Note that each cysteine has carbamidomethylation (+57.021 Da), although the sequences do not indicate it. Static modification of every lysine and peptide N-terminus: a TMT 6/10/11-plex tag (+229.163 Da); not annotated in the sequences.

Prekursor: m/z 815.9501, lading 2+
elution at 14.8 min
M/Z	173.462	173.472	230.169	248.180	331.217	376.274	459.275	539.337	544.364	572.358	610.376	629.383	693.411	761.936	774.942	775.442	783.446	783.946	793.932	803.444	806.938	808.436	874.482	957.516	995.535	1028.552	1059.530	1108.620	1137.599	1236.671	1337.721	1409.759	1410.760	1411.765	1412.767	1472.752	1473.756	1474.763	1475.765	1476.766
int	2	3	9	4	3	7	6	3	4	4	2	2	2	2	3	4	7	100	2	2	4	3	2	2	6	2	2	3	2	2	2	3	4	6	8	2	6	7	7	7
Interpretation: TQIGSSAM[Oxidation]AYK (confidence 90%)
Modifications: oxidation on M8
Formula: C65[13C]8H121N15[15N]2O22S
Mass error: +3.3 ppm
Share of listed intensity explained: 66%
Bonds covered: 9 of 10
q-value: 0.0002
Measured neutral mass: 1629.886 Da
Order not fixed by the main ion series: none
Explained peaks:
230.169 → cleaved tag
331.217 → b1
376.274 → y1
459.275 → b2
539.337 → y2
544.364 → a3
572.358 → b3
610.376 → y3
629.383 → b4
693.411 → y4-64
783.946 → parent-64^2+
803.444 → b6
806.938 → parent-18^2+
874.482 → b7
957.516 → b8-64
995.535 → y8-64
1028.552 → b9-64
1059.530 → y8
1108.620 → y9-64
1236.671 → y10-64

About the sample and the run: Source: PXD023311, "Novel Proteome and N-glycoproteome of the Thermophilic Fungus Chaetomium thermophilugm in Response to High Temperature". The biological material was derived from Thermochaetoides thermophila. Experimental condition: strain: CGMCC 3.17990; material: mycelium; medium: CCM medium; time: 3 days growth; temperature: 30, 50 and 55 °C mixed in one TMT set; fraction: 14. Enzymatic digestion was performed using trypsin. Setup: Q Exactive Plus, HCD.